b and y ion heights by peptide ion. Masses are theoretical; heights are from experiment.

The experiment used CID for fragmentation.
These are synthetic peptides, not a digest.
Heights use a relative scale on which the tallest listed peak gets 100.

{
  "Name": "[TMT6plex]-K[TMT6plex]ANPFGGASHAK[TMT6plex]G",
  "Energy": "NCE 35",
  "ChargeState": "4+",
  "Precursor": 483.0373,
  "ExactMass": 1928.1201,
  "peaks": [[644.874, 100, "b9++"], [504.334, 45, "y3+"], [601.358, 40, "b8++"], [433.297, 37, "y2+"], [636.338, 34, "y11++"], [565.840, 24, "b7++"], [386.758, 22, "b3++"], [499.617, 20, "b11+++"], [321.200, 16, "y4++"], [475.938, 15, "b10+++"], [579.317, 9, "y10++"], [457.256, 8, "y8++"], [587.428, 7, "b1+"], [428.746, 6, "y7++"], [537.329, 6, "b6++"], [508.818, 5, "b5++"], [641.393, 5, "y4+"], [424.561, 4, "y11+++"], [435.284, 4, "b4++"], [329.736, 3, "b2++"], [364.716, 3, "y5++"], [386.547, 2, "y10+++"], [400.235, 2, "y6++"], [713.404, 2, "b10++"], [728.425, 2, "y5+"], [294.218, 1, "b1++"], [448.240, 1, "y12+++"], [772.508, 1, "b3+"]]
}

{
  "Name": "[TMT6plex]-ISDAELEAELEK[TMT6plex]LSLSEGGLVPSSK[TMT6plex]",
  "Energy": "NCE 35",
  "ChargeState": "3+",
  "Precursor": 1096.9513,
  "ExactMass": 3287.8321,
  "peaks": [[1321.731, 100, "b21++"], [647.393, 64, "y4+"], [1272.730, 46, "y20++"], [1158.633, 22, "b17++"], [973.588, 20, "y8+"], [1372.770, 19, "y22++"], [1189.663, 17, "y10+"], [1216.188, 17, "y19++"], [893.996, 16, "b12++"], [950.538, 16, "b13++"], [1051.627, 14, "y16++"], [746.461, 13, "y5+"], [994.054, 13, "b14++"], [545.313, 12, "b3+"], [745.393, 12, "b5+"], [930.564, 12, "y14++"], [1187.599, 12, "b9+"], [1050.596, 11, "b15++"], [1187.144, 10, "b18++"], [1389.779, 10, "y12+"], [987.520, 8, "b7+"], [995.085, 8, "y15++"], [858.477, 7, "b6+"], [1151.667, 7, "y18++"], [1429.726, 7, "b11+"], [916.567, 6, "y7+"], [1300.683, 6, "b10+"], [1473.800, 6, "y24++"], [376.276, 5, "y1+"], [859.545, 5, "y6+"], [1302.747, 5, "y11+"], [1337.252, 5, "y21++"], [463.308, 4, "y2+"], [1058.557, 4, "b8+"], [1502.863, 4, "y13+"], [343.254, 2, "b1+"], [550.340, 2, "y3+"], [616.350, 2, "b4+"], [1116.149, 2, "y17++"], [1413.773, 2, "b23++"], [1457.289, 2, "b24++"], [1900.068, 2, "b13+"], [487.298, 1, "y8++"], [1102.631, 1, "y9+"], [1860.121, 1, "y14+"]]
}

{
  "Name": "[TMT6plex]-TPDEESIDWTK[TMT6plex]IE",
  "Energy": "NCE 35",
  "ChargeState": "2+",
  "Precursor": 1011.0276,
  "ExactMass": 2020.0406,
  "peaks": [[905.529, 100, "y5+"], [880.959, 87, "b11++"], [1116.526, 87, "b8+"], [937.501, 80, "b12++"], [543.298, 47, "b3+"], [1690.837, 32, "y12+"], [1478.758, 30, "y10+"], [888.415, 20, "b6+"], [1220.672, 20, "y8+"], [719.450, 17, "y4+"], [801.383, 17, "b5+"], [331.218, 16, "b1+"], [1020.556, 16, "y6+"], [618.402, 15, "y3+"], [672.340, 12, "b4+"], [1349.715, 10, "y9+"], [1133.640, 9, "y7+"], [1001.499, 7, "b7+"], [1302.605, 7, "b9+"], [845.922, 5, "y12++"], [1403.653, 5, "b10+"], [797.396, 4, "y11++"], [739.882, 2, "y10++"], [428.271, 1, "b2+"], [675.361, 1, "y9++"], [1593.785, 1, "y11+"]]
}